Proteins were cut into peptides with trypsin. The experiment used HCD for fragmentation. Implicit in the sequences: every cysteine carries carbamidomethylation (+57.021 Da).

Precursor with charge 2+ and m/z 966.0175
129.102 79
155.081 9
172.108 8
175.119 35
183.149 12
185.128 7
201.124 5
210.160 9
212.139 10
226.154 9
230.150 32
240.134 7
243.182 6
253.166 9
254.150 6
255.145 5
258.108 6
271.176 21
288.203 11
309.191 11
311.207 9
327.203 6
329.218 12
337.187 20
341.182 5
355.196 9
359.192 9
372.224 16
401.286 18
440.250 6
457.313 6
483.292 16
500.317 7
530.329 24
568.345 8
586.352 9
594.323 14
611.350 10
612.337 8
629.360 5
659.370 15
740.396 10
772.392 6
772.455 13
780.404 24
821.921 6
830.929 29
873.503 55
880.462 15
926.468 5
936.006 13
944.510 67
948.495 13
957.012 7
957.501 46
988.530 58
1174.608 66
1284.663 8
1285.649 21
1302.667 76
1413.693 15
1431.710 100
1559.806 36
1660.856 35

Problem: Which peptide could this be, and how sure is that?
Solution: (+43.01)-KVTKEQWDTIEELIR
Conf.: 0.99
Runners-up: none in contention

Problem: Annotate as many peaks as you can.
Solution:
- b1, 172.108
- y1, 175.119
- internal VT, 201.124
- internal TK-18, 212.139
- internal TK, 230.150
- a2, 243.182
- b2-18, 253.166
- b2-17, 254.150
- internal EQ, 258.108
- b2, 271.176
- y2, 288.203
- internal VTK-18, 311.207
- internal VTK, 329.218
- internal TKE-18, 341.182
- b3-17, 355.196
- internal TKE, 359.192
- b3, 372.224
- y3, 401.286
- b4-17, 483.292
- b4, 500.317
- y4, 530.329
- b5-18, 611.350
- b5-17, 612.337
- b5, 629.360
- y5, 659.370
- b6-17, 740.396
- y6, 772.455
- y12^2, 780.404
- y13-18^2, 821.921
- y13^2, 830.929
- y7, 873.503
- y14^2, 880.462
- b7-17, 926.468
- p-18^2, 957.012
- p-17^2, 957.501
- y8, 988.530
- y9, 1174.608
- y10-18, 1284.663
- y10-17, 1285.649
- y10, 1302.667
- y11-18, 1413.693
- y11, 1431.710
- y12, 1559.806
- y13, 1660.856

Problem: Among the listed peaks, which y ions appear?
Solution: y1, y2, y3, y4, y5, y6, y7, y8, y9, y10, y11, y12, y13 and y14.